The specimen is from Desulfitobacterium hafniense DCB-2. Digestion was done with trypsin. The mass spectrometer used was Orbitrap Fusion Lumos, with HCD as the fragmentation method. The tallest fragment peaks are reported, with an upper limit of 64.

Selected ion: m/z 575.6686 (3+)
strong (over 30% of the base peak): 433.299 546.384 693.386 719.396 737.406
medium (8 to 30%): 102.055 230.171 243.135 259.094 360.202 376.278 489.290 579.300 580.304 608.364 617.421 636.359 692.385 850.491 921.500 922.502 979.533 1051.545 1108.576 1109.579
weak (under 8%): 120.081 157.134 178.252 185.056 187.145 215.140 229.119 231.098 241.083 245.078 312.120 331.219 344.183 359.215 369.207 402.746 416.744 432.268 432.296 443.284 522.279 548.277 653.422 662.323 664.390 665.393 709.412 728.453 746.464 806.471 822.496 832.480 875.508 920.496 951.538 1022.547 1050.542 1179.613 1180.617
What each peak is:
ion	m/z
immonium E	102.055
immonium F	120.081
int TL-CO	187.145
int TL	215.140
intact tag	230.171
int EE-CO	231.098
int EE-H2O	241.083
int LE	243.135
int EE	259.094
b1	331.219
int TLE	344.183
y1	376.278
b2	432.268
y2	433.299
b3	489.290
y3	546.384
a4	608.364
y4	617.421
b4	636.359
a5	709.412
b5-H2O	719.396
y5-H2O	728.453
b5	737.406
y5	746.464
a6	822.496
b6-H2O	832.480
b6	850.491
y6	875.508
a7	951.538
b7	979.533
b8	1108.576
b8 isotope	1109.579
b9	1179.613
b9 isotope	1180.617
Ranking:
#1 [+229.1629]-TTGFTLEEALGK[+229.1629] [very strong, 99%]
Elemental formula: C72[13C]8H131N15[15N]2O24
Calculated mass: 1723.9762 Da
Error: +4.5 ppm
Share of listed intensity explained: 66%
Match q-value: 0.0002
Protein: Putative PAS/PAC sensor protein (Dhaf_4433, B8FVN6)
Location: 59-70
Protein's organism: Desulfitobacterium hafniense
Neutral mass: 1723.984 Da
Order not shown by the fragments: none